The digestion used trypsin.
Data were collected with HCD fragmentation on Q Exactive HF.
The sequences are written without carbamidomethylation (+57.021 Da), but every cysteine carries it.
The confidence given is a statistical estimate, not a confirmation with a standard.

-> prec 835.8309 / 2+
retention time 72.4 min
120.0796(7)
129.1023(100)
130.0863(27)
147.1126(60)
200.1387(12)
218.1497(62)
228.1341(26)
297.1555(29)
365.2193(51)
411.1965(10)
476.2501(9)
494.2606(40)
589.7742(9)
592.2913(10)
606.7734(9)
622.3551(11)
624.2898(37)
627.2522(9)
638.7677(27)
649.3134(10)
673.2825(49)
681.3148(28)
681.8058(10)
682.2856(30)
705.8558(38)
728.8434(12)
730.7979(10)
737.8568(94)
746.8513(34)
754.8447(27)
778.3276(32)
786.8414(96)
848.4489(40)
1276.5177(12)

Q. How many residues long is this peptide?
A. Its length is 14 residues.

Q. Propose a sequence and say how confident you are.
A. INS(ph)GGM(ox)S(ph)PEKEFAK
Confidence in the match: confident

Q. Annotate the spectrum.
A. 147.11 [y1], 218.15 [y2], 365.22 [y3], 494.26 [y4], 622.36 [y5], 848.45 [y7], 1276.52 [y11], 638.77 [y11²⁺], 228.13 [b2], 129.10 [y1-H2O], 130.09 [y1-NH3], 476.25 [y4-H2O], 589.77 [y11-H3PO4²⁺], 673.28 [y12-H3PO4²⁺], 297.16 [b3-H3PO4], 411.20 [b5-H3PO4], 200.14 [a2], 786.84 [prec-H3PO4²⁺], 120.08 [imm(F)]

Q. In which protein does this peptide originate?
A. AO13 ankyrin (unc-44, Q17343), residues 900 to 913.

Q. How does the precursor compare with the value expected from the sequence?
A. Calculation gives m/z 835.8303, hence an error of +0.7 ppm.

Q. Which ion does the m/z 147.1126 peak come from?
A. At m/z 147.1126: y1, corresponding to the last residue (K), charge 1+.